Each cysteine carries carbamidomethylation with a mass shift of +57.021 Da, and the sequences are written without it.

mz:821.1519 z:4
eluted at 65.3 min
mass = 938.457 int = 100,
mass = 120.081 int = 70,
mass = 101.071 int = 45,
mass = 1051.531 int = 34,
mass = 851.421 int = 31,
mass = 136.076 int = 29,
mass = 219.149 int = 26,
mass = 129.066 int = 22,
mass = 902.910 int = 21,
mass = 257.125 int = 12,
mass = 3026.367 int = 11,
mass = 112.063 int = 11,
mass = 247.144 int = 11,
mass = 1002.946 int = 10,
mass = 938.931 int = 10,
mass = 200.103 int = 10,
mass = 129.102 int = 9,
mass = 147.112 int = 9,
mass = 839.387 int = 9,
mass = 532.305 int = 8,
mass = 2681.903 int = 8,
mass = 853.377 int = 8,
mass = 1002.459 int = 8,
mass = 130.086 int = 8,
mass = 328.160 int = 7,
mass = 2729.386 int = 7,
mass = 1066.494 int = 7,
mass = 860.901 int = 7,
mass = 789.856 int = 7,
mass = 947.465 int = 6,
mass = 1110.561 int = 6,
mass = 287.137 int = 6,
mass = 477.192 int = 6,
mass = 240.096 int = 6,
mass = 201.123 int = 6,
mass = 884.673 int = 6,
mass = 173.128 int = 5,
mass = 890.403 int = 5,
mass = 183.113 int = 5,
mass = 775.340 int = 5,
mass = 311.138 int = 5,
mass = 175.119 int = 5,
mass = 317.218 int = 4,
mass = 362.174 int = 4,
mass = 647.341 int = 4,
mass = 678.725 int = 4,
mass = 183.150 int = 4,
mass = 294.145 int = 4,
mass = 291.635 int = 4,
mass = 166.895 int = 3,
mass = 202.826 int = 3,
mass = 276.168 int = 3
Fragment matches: 147.112 y1 +K, 317.218 y3 +AV, 532.305 y5 +SQ, 647.341 y6 +D, 851.421 y8 +GF, 938.457 y9 +S, 1051.531 y10 +I, 247.144 b2 +VF, 362.174 b3 +D, 477.192 b4 +D, 902.910 b16++, 1002.459 b18++ +AQ, 1066.494 b19++ +Q, 129.102 y1-H2O, 130.086 y1-NH3, 219.149 a2, 129.066 AG internal, 173.128 IS-CO internal, 183.113 IS-H2O internal, 200.103 AQ internal, 201.123 IS internal, 257.125 QQ internal, 328.160 AQQ internal, 101.071 immonium Q, 120.081 immonium F
Hits:
1) VFDDSDM[Oxidation]HKPLEFVAGAQQVISGFDSQAVK - 90%
Modifications: oxidation on M7
Theoretical neutral mass: 3280.5710 Da
Intensity explained: 71%
Bonds covered: 13 of 29
Source protein: peptidylprolyl isomerase (TPE_2774, S6A5C3)
Residues: 287-316
Order taken from the database: V1-F2, S5-G16, A17-Q18, G23-F24, S26-Q27, A28-V29

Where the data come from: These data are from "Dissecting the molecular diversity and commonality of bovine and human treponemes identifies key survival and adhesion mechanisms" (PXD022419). Conditions of this sample: organism: Treponema pedis; material: cell pellet. The enzyme used for digestion was trypsin. Spectra from Q Exactive.